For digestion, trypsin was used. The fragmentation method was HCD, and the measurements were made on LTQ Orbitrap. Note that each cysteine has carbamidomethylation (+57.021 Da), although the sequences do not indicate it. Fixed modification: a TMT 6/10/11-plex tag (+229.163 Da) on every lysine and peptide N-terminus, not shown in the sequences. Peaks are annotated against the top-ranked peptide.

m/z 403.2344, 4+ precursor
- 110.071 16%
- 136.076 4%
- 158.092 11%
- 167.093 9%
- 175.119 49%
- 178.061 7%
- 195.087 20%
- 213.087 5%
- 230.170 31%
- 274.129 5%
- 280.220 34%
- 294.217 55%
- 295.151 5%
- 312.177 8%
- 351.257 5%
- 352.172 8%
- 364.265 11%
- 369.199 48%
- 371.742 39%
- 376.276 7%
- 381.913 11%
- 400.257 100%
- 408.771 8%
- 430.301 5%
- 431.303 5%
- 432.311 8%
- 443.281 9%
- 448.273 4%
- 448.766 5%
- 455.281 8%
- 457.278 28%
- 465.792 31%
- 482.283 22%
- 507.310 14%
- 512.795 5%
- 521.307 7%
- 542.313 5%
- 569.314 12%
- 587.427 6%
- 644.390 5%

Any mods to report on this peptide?
No, there is none to report.

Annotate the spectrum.
* 110.071 = immonium H
* 158.092 = y1-NH3
* 167.093 = int GH-CO
* 175.119 = y1
* 195.087 = int GH
* 213.087 = int PD
* 230.170 = tag ion
* 294.217 = b1²⁺
* 295.151 = y2-NH3
* 312.177 = y2
* 352.172 = y3-NH3
* 369.199 = y3
* 400.257 = b3²⁺
* 448.273 = b4-H2O²⁺
* 448.766 = b4-NH3²⁺
* 457.278 = b4²⁺
* 482.283 = y4
* 512.795 = b5-NH3²⁺
* 521.307 = b5²⁺
* 569.314 = y5
* 587.427 = b1

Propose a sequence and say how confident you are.
KPDNQSLGHR (0.99)

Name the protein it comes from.
Polyhomeotic-like protein 3 (PHC3, Q8NDX5, Homo sapiens), residues 828 to 837; number of other genes with the same peptide: 1.

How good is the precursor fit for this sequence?
The mass error is -1.0 ppm, as the calculated m/z is 403.2348.

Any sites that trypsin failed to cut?
It has none.